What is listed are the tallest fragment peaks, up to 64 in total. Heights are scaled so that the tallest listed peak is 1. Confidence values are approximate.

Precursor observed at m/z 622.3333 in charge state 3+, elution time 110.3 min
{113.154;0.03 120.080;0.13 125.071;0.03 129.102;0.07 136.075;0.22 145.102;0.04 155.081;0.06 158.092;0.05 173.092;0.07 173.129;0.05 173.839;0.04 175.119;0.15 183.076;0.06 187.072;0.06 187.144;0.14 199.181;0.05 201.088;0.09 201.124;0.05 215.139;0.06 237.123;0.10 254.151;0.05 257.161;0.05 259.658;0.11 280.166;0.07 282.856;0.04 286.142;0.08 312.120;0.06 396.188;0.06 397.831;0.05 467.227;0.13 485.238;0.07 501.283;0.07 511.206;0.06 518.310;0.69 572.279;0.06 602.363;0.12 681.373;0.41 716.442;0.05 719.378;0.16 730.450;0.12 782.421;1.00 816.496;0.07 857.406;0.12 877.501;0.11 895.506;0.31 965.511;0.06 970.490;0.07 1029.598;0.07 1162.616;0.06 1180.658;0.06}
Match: EAVNASLGN[+0.9840]LLTYPFVR
Posterior probability: 0.95
Mods: deamidation on N9 | Elemental formula: C85H133N21O26 | Theoretical neutral mass: 1863.9731 Da | Bonds covered: 8 of 16 | Neutral mass: 1863.978 Da
Explained peaks:
120.080,immonium F
136.075,immonium Y
158.092,y1-NH3
173.092,a2
173.129,internal SL-CO
175.119,y1
183.076,b2-H2O
187.144,internal LT-CO
201.088,b2
201.124,internal SL
215.139,internal LT
257.161,y2-NH3
259.658,y4++
286.142,internal LGN[+0.9840]
396.188,b4-H2O
467.227,b5-H2O
485.238,b5
501.283,y4-NH3
518.310,y4
681.373,y5
782.421,y6
857.406,b9
877.501,y7-H2O
895.506,y7
970.490,b10
1162.616,y10-H2O

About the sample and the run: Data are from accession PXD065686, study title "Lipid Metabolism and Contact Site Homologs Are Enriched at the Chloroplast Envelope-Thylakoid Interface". Organism: Lathyrus oleraceus. The sample: material: chloroplast membrane fraction; extract: sucrose gradient membrane fraction, in-gel tryptic digest. Protein digestion was performed with trypsin. Analysis was carried out on Orbitrap Eclipse.